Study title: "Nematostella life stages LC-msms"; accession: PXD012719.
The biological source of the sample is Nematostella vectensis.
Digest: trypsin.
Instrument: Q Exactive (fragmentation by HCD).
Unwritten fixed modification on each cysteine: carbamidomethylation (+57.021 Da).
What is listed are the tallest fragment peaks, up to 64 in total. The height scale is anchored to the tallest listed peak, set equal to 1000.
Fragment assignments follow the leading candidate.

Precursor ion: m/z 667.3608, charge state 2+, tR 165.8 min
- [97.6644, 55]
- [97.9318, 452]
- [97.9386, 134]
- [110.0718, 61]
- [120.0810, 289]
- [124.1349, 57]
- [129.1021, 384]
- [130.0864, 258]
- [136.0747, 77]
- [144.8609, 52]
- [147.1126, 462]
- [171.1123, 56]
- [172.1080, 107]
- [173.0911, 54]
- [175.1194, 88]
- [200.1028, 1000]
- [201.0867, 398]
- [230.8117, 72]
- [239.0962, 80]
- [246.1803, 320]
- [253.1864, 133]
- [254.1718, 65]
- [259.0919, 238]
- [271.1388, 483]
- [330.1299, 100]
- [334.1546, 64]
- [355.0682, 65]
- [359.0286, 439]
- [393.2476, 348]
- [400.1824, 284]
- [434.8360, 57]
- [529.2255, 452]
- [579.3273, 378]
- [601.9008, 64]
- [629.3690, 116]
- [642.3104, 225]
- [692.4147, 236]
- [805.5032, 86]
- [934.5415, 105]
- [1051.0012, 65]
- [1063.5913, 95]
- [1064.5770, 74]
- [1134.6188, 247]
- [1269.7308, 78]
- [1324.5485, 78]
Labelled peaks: y1 +K at 147.1126, y2 +V at 246.1803, y3 +F at 393.2476, y4 +W at 579.3273, y5 +L at 692.4147, y6 +L at 805.5032, y7 +E at 934.5415, y8 +E at 1063.5913, y9 +A at 1134.6188, b2 +[+43.0058]-GV at 200.1028, b3 +A at 271.1388, b4 +E at 400.1824, b5 +E at 529.2255, b6 +L at 642.3104, y1-H2O at 129.1021, y1-NH3 at 130.0864, a2 at 172.1080, internal VA at 171.1123, internal AE-CO at 173.0911, internal AE at 201.0867, internal EE at 259.0919, internal AEE at 330.1299, internal WF at 334.1546, F immonium at 120.0810
Proposed peptide: [+43.0058]-GVAEELLWFVK
How sure: very likely, 90%
Modifications: carbamylation on the N-terminus
Precursor error: -0.6 ppm
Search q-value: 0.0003
Protein: Thymidylate synthase (NEMVEDRAFT_v1g227987, A7RH38)
Neutral mass: 1332.707 Da